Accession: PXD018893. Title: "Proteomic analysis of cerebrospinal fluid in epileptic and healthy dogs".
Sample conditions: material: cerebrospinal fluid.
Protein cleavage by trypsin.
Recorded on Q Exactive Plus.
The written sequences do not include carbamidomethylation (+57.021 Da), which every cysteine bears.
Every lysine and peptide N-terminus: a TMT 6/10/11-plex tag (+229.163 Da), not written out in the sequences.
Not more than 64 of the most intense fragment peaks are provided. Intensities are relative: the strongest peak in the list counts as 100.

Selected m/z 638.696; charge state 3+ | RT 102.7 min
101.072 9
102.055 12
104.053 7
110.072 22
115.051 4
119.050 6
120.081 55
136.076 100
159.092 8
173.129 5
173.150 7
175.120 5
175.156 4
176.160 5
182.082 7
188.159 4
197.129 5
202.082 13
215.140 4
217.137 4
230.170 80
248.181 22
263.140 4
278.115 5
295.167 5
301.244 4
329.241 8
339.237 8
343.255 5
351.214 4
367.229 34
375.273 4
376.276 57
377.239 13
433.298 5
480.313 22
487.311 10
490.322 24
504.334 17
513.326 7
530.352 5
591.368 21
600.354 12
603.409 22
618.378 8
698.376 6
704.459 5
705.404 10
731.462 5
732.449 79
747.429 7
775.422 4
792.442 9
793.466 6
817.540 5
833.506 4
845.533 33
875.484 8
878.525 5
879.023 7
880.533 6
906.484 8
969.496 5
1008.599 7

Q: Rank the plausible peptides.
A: FLLEIYNSNSQK (confidence 99%)

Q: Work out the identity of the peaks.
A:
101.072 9 Imm-Q
102.055 12 Imm-E
104.053 7 n/a
110.072 22 n/a
115.051 4 n/a
119.050 6 n/a
120.081 55 Imm-F
136.076 100 Imm-Y
159.092 8 n/a
173.129 5 n/a
173.150 7 n/a
175.120 5 n/a
175.156 4 n/a
176.160 5 n/a
182.082 7 n/a
188.159 4 n/a
197.129 5 n/a
202.082 13 int. NS
215.140 4 n/a
217.137 4 n/a
230.170 80 whole tag
248.181 22 n/a
263.140 4 n/a
278.115 5 int. YN
295.167 5 n/a
301.244 4 n/a
329.241 8 n/a
339.237 8 n/a
343.255 5 n/a
351.214 4 n/a
367.229 34 n/a
375.273 4 n/a
376.276 57 y1
377.239 13 b1
433.298 5 n/a
480.313 22 n/a
487.311 10 y2-NH3
490.322 24 b2
504.334 17 y2
513.326 7 n/a
530.352 5 n/a
591.368 21 y3
600.354 12 n/a
603.409 22 b3
618.378 8 n/a
698.376 6 n/a
704.459 5 a4
705.404 10 y4
731.462 5 n/a
732.449 79 b4
747.429 7 n/a
775.422 4 y5-NH3
792.442 9 y5
793.466 6 n/a
817.540 5 a5
833.506 4 n/a
845.533 33 b5
875.484 8 n/a
878.525 5 n/a
879.023 7 n/a
880.533 6 n/a
906.484 8 y6
969.496 5 n/a
1008.599 7 b6

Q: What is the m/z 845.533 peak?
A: Assignment for m/z 845.533: b5, i.e. the first 5 residues (FLLEI), charge 1+.

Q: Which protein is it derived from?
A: Fibrinogen gamma chain (FGG, A0A8P0TNR1), residues 135 to 146.